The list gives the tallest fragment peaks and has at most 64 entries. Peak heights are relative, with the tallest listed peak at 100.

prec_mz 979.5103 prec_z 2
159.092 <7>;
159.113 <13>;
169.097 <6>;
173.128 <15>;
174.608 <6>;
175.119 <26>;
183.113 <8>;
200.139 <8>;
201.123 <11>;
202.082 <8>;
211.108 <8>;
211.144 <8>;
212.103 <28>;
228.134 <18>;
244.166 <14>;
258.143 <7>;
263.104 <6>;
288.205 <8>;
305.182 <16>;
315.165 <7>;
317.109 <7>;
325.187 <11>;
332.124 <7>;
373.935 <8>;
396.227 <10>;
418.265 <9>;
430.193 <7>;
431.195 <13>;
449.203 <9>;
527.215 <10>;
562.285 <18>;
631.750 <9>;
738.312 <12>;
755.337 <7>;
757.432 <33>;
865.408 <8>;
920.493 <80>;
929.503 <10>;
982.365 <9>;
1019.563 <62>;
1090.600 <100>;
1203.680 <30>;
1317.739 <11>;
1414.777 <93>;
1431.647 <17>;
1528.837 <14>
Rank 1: LNSDNPNLAVYGNLANVR[Methyl] - speculative, 30%; or something unlisted - fair, 70%
Fragment matches:
200.14  a2
202.08  internal NS
211.11  b2-NH3
212.10  internal NP
228.13  b2
288.21  y2
315.17  b3
317.11  internal NSD
325.19  internal PNL
396.23  internal PNLA
430.19  b4
527.22  b5-NH3
738.31  b7-NH3
755.34  b7
757.43  y7
920.49  y8
1019.56  y9
1090.60  y10
1203.68  y11
1317.74  y12
1414.78  y13
1528.84  y14

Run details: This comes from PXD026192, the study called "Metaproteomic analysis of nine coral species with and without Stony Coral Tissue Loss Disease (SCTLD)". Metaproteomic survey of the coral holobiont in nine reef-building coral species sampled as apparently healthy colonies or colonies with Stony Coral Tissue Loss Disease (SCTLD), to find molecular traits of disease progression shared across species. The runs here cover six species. The sample: organism: Meandrina meandrites; material: coral nubbin (tissue with skeleton). Digest: trypsin. Spectra were acquired on Orbitrap Fusion Lumos.